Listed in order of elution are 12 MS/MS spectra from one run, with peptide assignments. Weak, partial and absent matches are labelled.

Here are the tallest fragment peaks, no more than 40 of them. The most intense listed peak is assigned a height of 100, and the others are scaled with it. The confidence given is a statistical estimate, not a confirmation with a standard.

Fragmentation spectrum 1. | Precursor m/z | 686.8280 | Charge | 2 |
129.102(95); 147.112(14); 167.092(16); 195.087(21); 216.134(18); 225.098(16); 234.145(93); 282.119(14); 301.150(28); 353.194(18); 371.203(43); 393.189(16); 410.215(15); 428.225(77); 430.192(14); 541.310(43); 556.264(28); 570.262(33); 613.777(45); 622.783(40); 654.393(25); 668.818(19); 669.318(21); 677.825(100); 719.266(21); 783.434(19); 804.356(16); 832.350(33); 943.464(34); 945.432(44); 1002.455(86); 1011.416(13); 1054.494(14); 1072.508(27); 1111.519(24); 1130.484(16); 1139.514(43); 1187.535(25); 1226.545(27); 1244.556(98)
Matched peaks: y1 +K (147.112), y2 +S (234.145), y3 +H (371.203), y4 +G (428.225), y5 +L (541.310), y6 +L (654.393), y7 +E (783.434), y8 +C(+57.02) (943.464), y9 +E (1072.508), y10 +D (1187.535), y11 +G (1244.556), y11^2 (622.783), b3 +KGD (301.150), b4 +E (430.192), b6 +C(+57.02)E (719.266), b7 +L (832.350), b8 +L (945.432), b9 +G (1002.455), b10 +H (1139.514), b10^2 (570.262), b11 +S (1226.545), b11^2 (613.777), y1-H2O (129.102), y2-H2O (216.134), y3-H2O (353.194), y4-H2O (410.215), y9-H2O (1054.494), a7 (804.356), a10 (1111.519), parent-H2O^2 (677.825), GH-CO internal (167.092), GH internal (195.087), HS internal (225.098), GHS internal (282.119)
Potential peptides:
#1 KGDEC(+57.02)ELLGHSK, very high
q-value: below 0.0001
Protein: Elongation factor Tu, mitochondrial (TUFM, P49411)

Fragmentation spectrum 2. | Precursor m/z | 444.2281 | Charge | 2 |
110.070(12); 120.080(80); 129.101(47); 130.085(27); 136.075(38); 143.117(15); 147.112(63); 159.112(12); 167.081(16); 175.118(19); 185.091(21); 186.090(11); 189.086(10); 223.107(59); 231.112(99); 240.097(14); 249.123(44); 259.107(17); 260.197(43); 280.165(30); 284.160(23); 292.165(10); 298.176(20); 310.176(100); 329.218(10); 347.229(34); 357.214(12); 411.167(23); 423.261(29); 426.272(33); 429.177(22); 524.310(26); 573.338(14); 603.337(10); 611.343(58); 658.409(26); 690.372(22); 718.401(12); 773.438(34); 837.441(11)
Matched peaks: y1 +K (147.112), y2 +Y (310.176), y3 +I (423.261), y4 +T (524.310), y5 +S (611.343), y1-H2O (129.101), y1-NH3 (130.085), y2-H2O (292.165), b2-H2O (259.107), a2 (249.123), ST internal (189.086), F immonium (120.080), Y immonium (136.075)
Potential peptides:
#1 EFSTIYK, very high
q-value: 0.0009
Protein: Spectrin alpha chain, erythrocytic 1 (SPTA1, P02549)

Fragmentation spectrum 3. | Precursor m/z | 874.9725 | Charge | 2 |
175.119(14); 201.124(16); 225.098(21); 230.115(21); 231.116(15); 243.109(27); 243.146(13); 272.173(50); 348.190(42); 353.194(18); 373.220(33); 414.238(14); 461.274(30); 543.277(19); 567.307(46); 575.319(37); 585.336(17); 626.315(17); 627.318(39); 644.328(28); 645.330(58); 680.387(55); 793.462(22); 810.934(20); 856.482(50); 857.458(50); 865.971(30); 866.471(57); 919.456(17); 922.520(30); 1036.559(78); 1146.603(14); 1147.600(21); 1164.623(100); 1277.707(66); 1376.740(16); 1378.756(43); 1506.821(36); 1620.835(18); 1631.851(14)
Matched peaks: y1 +R (175.119), y2 +P (272.173), y3 +T (373.220), y5 +GH (567.307), y6 +L (680.387), y7 +I (793.462), y8 +E (922.520), y9 +N (1036.559), y10 +Q (1164.623), y11 +L (1277.707), y12 +T (1378.756), y13 +Q (1506.821), y14 +N (1620.835), y14^2 (810.934), b2 +KN (243.146), b5 +QTL (585.336), b12 (1376.740), y10-H2O (1146.603), y10-NH3 (1147.600), b3-H2O (353.194), parent-H2O^2 (865.971), parent-NH3^2 (866.471), QT internal (230.115), NQ internal (243.109)
Potential peptides:
#1 KNQTLQNEILGHTPR, very high
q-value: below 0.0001
Protein: Spectrin beta chain, erythrocytic (SPTB, P11277)

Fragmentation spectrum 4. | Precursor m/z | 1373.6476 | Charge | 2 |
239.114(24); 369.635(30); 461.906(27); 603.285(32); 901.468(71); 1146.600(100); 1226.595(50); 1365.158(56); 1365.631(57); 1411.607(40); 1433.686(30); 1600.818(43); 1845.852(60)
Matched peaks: y11 (1411.607), b9 (901.468), b17 (1845.852), b12-NH3^2 (603.285), parent-NH3^2 (1365.158), TH internal (239.114)
Potential peptides:
#1 GTHHGLLANPHSIYSEMWHTQSSR, low

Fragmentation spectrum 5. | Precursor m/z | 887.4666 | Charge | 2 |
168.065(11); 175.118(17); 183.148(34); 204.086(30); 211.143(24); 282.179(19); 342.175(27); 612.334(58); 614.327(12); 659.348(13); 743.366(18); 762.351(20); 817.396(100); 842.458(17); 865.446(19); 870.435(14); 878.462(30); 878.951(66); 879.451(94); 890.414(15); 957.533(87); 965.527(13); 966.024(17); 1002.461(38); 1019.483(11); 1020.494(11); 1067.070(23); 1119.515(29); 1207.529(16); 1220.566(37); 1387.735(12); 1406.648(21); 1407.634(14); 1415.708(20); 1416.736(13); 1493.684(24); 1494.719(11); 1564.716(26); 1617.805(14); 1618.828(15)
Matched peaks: y1 +R (175.118), y7 (817.396), y11 (1207.529), y15 (1617.805), b9 (957.533), b13 (1415.708), y3-NH3 (342.175), a13 (1387.735), parent-H2O^2 (878.462), parent-NH3^2 (878.951), parent-NH3^2 isotope (879.451)
Potential peptides:
#1 RLLALTSSDLGC(+57.02)QPSR, high
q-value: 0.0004
Protein: Transmembrane protein 192 (TMEM192, Q8IY95)

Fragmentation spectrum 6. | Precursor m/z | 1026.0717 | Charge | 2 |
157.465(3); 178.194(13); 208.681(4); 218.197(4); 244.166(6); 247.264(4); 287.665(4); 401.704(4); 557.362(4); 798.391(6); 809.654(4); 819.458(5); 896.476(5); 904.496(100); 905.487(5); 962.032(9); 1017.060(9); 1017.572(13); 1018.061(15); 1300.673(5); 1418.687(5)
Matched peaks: y8 (904.496), y9 +L (1017.572), b16^2 (896.476), parent-H2O^2 (1017.060)
Potential peptides:
#1 TPVPWRLPSLASDSQRLK, low

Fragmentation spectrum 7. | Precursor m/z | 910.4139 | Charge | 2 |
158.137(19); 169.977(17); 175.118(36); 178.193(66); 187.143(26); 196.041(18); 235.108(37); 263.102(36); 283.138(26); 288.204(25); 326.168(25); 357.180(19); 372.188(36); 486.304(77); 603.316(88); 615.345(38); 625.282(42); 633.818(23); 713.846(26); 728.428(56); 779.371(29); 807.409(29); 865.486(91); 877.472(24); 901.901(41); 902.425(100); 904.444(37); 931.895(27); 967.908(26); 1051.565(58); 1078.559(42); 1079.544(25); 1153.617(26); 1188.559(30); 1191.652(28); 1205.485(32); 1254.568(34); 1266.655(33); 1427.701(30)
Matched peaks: y1 +R (175.118), y2 +L (288.204), y4 +PT (486.304), y5 +E (615.345), y6 +L (728.428), y7 +H (865.486), y8 +W (1051.565), y10 +NT (1266.655), y11^2 +C(+57.02) (713.846), y12^2 +M (779.371), b2 +DF (263.102), b9 (1205.485), a2 (235.108), parent-NH3^2 (901.901)
Potential peptides:
#1 DFMC(+57.02)NTWHLEPTLR, very high
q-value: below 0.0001
Protein: Bridge-like lipid transfer protein family member 1 (BLTP1, Q2LD37)

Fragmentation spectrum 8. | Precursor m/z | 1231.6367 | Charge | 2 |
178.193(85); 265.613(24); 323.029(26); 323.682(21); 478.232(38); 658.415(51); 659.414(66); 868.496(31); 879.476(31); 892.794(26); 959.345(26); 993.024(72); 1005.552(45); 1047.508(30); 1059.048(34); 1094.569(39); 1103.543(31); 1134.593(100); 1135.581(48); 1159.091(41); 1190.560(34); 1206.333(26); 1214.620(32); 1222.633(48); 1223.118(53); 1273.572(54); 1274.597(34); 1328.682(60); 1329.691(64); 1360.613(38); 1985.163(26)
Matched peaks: y4 (478.232), y9 (1047.508), y12 +PAI (1328.682), b8 (868.496), b9 +H (1005.552), b10 +E (1134.593), b18^2 (993.024), b11-NH3 (1214.620), parent-H2O^2 (1222.633), parent-NH3^2 (1223.118), y12 isotope (1329.691)
Potential peptides:
#1 RLEGELVAHEPAIQNVLDMAEK, low

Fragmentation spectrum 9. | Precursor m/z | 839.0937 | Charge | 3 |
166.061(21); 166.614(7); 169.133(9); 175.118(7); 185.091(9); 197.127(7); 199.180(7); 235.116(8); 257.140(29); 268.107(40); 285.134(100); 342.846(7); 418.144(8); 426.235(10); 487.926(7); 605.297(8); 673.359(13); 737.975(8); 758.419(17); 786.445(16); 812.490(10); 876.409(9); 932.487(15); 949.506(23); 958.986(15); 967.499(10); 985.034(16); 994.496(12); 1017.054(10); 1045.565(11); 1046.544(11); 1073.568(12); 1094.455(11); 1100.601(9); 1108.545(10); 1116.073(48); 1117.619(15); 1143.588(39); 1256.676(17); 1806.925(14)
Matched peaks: y6 (673.359), y7 +I (786.445), y8 +Y (949.506), y10 +GH (1143.588), y11 +I (1256.676), y17^2 (967.499), y20^2 +PSI (1116.073), b2 +FH (285.134), b4^2 +PS (235.116), y8-NH3 (932.487), y17-NH3^2 (958.986), a2 (257.140), PS internal (185.091), PSIQ internal (426.235)
Potential peptides:
#1 FHPSIQSFTDVIGHYISGERPK, high
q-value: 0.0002
Protein: Mitochondrial ubiquitin ligase activator of NFKB 1 (MUL1, Q969V5)

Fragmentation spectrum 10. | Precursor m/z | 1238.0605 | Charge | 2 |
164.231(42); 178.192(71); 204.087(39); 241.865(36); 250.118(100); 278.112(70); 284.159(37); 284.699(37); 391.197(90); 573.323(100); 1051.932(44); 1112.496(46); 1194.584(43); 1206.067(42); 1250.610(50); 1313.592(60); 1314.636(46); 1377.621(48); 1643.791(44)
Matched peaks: y11 (1377.621), b2 +NY (278.112), b3 +I (391.197), a2 (250.118), parent-CH4SO^2 (1206.067)
Potential peptides:
#1 NYISQYSEIAIQMM(+15.99)MHM(+15.99)QPK, very low
#2 NYISQYSEIAIQM(+15.99)MMHM(+15.99)QPK, very low
#3 NYISQYSEIAIQMMM(+15.99)HM(+15.99)QPK, very low
#4 NYISQYSEIAIQMM(+15.99)M(+15.99)HMQPK, very low
Positional isomers that this scan does not fully resolve.

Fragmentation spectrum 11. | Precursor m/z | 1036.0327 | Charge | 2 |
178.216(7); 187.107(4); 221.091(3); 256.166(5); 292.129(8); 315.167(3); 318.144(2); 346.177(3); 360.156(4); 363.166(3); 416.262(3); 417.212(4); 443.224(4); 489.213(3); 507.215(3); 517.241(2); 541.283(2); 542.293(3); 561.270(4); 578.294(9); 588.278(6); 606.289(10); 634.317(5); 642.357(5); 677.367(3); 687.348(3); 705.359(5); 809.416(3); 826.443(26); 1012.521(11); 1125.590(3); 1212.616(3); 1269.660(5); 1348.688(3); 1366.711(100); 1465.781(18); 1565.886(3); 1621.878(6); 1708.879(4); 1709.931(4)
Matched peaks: y3 +QLR (416.262), y5 +PE (642.357), y7 +PS (826.443), y8 +W (1012.521), y9 +L (1125.590), y11 +GS (1269.660), y12 +P (1366.711), y13 +V (1465.781), y15 +GV (1621.878), y16 +S (1708.879), b2 +YG (221.091), b3 +A (292.129), b4 +A (363.166), b6 +SG (507.215), b7 +V (606.289), b8 +V (705.359), y7-NH3 (809.416), y12-H2O (1348.688), b6-H2O (489.213), b7-H2O (588.278), b8-H2O (687.348), a7 (578.294), a8 (677.367), GVV internal (256.166), ASGV internal (315.167)
Potential peptides:
#1 YGAASGVVPGSLWPSPEQLR, very high
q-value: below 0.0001
Protein: Large ribosomal subunit protein mL64 (GADD45GIP1, Q8TAE8)

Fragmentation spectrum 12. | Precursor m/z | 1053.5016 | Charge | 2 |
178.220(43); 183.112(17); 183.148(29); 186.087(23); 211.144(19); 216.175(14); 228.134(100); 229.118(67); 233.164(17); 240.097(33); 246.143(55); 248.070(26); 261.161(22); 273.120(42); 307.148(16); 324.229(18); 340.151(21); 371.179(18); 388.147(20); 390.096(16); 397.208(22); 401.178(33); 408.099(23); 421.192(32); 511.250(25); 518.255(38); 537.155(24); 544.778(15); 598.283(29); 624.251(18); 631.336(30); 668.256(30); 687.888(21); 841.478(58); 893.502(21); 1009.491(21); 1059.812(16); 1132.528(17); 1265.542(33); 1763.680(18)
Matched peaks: y2 +QV (246.143), y5 +SGQ (518.255), y6 +L (631.336), y8 +PL (841.478), b2 +IF (261.161), b3 +C(+57.02) (421.192), b5 +SC(+57.02) (668.256), b11 (1265.542), y2-H2O (228.134), y2-NH3 (229.118), a2 (233.164), SGQ internal (273.120), PLL internal (324.229), GENS internal (388.147), PIGE internal (397.208), SGQQ internal (401.178), C(+57.02)SC(+57.02) internal (408.099), PIGEN internal (511.250), PIGENS internal (598.283)
Potential peptides:
#1 IFC(+57.02)SC(+57.02)PIGENSPLLSGQQV, high
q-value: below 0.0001
Protein: Melanocyte protein PMEL (PMEL, P40967)

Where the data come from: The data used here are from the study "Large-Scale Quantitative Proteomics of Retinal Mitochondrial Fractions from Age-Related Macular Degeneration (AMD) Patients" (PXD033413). Sample species: Homo sapiens. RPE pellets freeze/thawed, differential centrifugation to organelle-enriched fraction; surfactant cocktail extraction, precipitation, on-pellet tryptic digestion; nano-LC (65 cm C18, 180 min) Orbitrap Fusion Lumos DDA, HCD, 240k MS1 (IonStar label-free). Experimental condition: material: retinal pigment epithelium, organelle-enriched fraction; clinical group: early AMD (Minnesota Grading System stage 2). The protein sample was treated with trypsin for digestion. Instrument | Orbitrap Fusion Lumos.